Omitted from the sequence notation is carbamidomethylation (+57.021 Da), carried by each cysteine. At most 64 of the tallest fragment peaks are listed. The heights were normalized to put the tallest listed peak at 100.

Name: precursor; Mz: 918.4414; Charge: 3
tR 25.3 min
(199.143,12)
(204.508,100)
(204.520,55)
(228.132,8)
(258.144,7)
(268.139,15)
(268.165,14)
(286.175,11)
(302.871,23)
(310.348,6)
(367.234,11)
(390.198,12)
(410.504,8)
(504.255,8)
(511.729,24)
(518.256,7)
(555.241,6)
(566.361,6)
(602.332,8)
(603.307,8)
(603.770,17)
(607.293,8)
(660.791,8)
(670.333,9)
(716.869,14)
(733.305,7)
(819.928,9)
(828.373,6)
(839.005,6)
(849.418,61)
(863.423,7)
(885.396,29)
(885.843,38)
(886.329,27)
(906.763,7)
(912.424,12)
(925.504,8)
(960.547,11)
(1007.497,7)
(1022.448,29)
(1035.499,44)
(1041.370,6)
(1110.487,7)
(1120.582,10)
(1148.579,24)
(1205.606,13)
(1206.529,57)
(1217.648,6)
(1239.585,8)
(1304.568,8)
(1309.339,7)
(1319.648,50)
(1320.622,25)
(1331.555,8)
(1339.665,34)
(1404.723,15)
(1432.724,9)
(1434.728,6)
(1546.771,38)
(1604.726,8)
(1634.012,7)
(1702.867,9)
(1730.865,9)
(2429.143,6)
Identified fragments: 849.418 is b_8+, 1319.648 is b_12+, 1035.499 is b_9+, 1546.771 is b_14+, 1148.579 is b_10+, 268.139 is b_2+, 716.869 is b_13++, 1205.606 is b_11+, 390.198 is y_3+, 912.424 is precursor-H2O+++, 1120.582 is a_10+, 1432.724 is b_13+, 1702.867 is a_16+, 1730.865 is b_16+, 1239.585 is b_23++, 1304.568 is y_12-NH3+, 607.293 is b_6+, 603.307 is b_11++, 518.256 is b_9++, 258.144 is y_2-H2O+, 1110.487 is y_10+
Proposed peptide: [Gln->pyro-Glu]-QRPGQGLEWIGNINPSNGNANYNEK
Confidence: high, 99%
Formula: C118H177N37O40 | Theoretical neutral mass: 2752.2954 Da | Matched intensity: 34% | Backbone bonds with an ion: 13 of 24 | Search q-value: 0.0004 | Taxon: Mus musculus | Precursor neutral mass: 2752.302 Da

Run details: Sample species: Mus musculus. Sample conditions: genotype: wild type; treatment: IgG control pull-down. The digestion used trypsin. Fragmentation: HCD; instrument: Q Exactive.